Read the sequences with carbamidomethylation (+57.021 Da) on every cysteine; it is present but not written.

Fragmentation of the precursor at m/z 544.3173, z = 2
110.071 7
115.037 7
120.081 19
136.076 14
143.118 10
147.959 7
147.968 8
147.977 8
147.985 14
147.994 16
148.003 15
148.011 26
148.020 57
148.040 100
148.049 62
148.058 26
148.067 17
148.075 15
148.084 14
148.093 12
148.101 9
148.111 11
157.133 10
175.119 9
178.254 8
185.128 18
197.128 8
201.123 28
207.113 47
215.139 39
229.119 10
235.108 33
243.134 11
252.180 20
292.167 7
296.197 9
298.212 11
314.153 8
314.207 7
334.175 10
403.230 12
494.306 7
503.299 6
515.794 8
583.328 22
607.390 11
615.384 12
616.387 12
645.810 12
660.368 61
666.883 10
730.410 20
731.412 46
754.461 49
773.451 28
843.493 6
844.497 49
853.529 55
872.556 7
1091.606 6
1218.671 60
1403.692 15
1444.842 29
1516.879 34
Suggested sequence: SFVFILEPK(+8.01) (almost certain, 99%)
Mods: a heavy SILAC label on K9 | Molecular formula: C48[13C]6H82N8[15N]2O13 | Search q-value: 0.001 | Taxon: Homo sapiens | Observed mass: 1086.620 Da | Residues the ladder does not order: S1-F2, L6-E7, P8-K9
Identified fragments:
imm. F: 120.081
a(2): 207.113
b(2): 235.108
y(2): 252.180
b(3): 334.175
y(4): 494.306
y(5): 607.390
y(6): 754.461
y(7): 853.529

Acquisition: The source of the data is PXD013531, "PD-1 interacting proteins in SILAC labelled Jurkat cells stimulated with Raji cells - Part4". Organism(s): Homo sapiens. Conditions of this sample: strain: Jurkat T cells with heavy-labelled Raji B cells; material: PD-1-OST affinity-purified complexes from cell lysate; extract: Strep-Tactin affinity purification. Protease: trypsin. Spectra were acquired on Orbitrap Fusion Lumos. Fragments with a clear isotope pattern were recalculated as singly charged ions.